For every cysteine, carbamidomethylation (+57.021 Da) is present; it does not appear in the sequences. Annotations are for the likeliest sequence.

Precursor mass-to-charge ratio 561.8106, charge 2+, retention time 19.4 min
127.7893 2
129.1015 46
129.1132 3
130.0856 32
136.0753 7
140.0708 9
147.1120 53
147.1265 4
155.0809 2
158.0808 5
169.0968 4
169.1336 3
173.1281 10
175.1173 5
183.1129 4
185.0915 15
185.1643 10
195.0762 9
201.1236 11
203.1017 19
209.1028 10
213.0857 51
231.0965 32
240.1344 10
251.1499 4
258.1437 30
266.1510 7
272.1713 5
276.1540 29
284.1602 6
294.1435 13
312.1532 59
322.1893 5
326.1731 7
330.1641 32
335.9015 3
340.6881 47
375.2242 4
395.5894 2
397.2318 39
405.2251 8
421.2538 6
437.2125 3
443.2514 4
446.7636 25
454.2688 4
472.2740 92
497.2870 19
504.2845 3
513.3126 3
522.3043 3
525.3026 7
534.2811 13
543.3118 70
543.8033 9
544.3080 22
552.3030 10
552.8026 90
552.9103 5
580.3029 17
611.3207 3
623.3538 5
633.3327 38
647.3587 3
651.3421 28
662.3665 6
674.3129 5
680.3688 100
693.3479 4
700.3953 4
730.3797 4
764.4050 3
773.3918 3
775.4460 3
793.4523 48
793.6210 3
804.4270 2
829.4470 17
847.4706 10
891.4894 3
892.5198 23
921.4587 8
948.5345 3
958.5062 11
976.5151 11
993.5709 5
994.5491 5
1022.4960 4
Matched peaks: y6 = 680.3688, y4 = 472.2740, prec-H2O++ = 552.8026, y5 = 543.3118, b3-H2O = 312.1532, y1 = 147.1120, b2-H2O = 213.0857, y7 = 793.4523, y6++ = 340.6881, y1-H2O = 129.1015, y7++ = 397.2318, b6-H2O = 633.3327, b3 = 330.1641, b2 = 231.0965, y1-NH3 = 130.0856, y2-H2O = 258.1437, y2 = 276.1540, b6 = 651.3421, y8++ = 446.7636, y8 = 892.5198, a2 = 203.1017, y9++ = 497.2870, b8-H2O = 829.4470, b5 = 580.3029, int. TV = 201.1236, b8 = 847.4706, int. TV-CO = 173.1281, int. HA = 209.1028, int. HAPV = 405.2251, b6++ = 326.1731, y5-H2O = 525.3026, int. VIHA = 421.2538, y9 = 993.5709, b4 = 443.2514, int. AP = 169.0968, int. TV-H2O = 183.1129, y3 = 375.2242, int. IH = 251.1499, b7-H2O = 730.3797, y7-H2O = 775.4460
Assignment: ETVIHAPVEK
Match probability: 99%
Chemical formula: C50H83N13O16
Calculated mass: 1121.6081 Da
Error: -1.3 ppm
Matched intensity: 80%
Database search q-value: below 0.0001
Organism: Caenorhabditis elegans

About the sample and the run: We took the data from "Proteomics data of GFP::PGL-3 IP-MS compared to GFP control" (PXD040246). The specimen is from Caenorhabditis elegans. Immunoprecipitation-mass spectrometry was used to identify protein components of PGL granules in heat-stressed Caenorhabditis elegans embryos. GFP::PGL-3 was pulled down with GFP-Trap beads from extracts of embryos grown at 26 °C and compared with a GFP-only control pull-down. Experimental condition: material: embryos; treatment: heat stress (26 °C); extract: GFP-Trap immunoprecipitation. The digest was prepared with trypsin. Instrument: Orbitrap Exploris 480, HCD.